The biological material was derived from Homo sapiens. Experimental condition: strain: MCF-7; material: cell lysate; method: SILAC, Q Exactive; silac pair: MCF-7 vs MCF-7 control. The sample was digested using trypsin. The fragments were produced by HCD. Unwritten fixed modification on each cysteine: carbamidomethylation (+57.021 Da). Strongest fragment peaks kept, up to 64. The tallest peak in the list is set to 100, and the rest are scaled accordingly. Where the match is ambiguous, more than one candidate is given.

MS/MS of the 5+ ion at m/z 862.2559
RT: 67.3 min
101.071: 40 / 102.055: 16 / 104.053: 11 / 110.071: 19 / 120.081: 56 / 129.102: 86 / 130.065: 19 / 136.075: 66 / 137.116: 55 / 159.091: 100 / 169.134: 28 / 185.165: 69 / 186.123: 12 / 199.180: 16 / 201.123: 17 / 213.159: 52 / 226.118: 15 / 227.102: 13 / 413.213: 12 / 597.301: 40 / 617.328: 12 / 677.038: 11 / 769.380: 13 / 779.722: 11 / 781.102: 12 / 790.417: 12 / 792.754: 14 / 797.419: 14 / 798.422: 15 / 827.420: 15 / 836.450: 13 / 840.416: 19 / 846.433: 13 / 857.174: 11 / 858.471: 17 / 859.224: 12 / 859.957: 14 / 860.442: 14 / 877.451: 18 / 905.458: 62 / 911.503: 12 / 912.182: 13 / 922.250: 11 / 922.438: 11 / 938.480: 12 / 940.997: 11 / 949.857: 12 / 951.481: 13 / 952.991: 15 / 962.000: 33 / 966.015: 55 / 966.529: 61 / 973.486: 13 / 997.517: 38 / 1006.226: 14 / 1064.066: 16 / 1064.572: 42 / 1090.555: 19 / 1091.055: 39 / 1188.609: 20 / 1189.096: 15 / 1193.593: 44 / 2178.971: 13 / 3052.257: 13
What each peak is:
- 413.213: y3
- 769.380: y6
- 840.416: y7
- 1193.593: y10
- 597.301: y10++
- 905.458: y17++
- 962.000: y18++
- 997.517: y19++
- 1090.555: y20++
- 1188.609: y22++
- 792.754: y22+++
- 951.481: y26+++
- 213.159: b2
- 966.015: b17++
- 1064.066: b19++
- 129.102: y1-H2O
- 952.991: y18-H2O++
- 185.165: a2
- 186.123: int GK
- 226.118: int PQ
- 227.102: int EP
- 101.071: imm Q
- 102.055: imm E
- 110.071: imm H
- 136.075: imm Y
- 159.091: imm W
- 1064.572: b19++ isotope
- 1091.055: y20++ isotope
Best hit: VIADNVKDWSKVVLAYEPVWAIGTGKTATPQQAQEVHEK picked at isotope +1 (prob. 0.90)
Modified residues: none | Molecular formula: C195H305N51O59 | Cleavages seen: 11 of 38 | Protein match: Triosephosphate isomerase (TPI1, P60174) | Position in protein: 150-188 | Species: Homo sapiens | Measured neutral mass: 4306.243 Da (M+1 peak)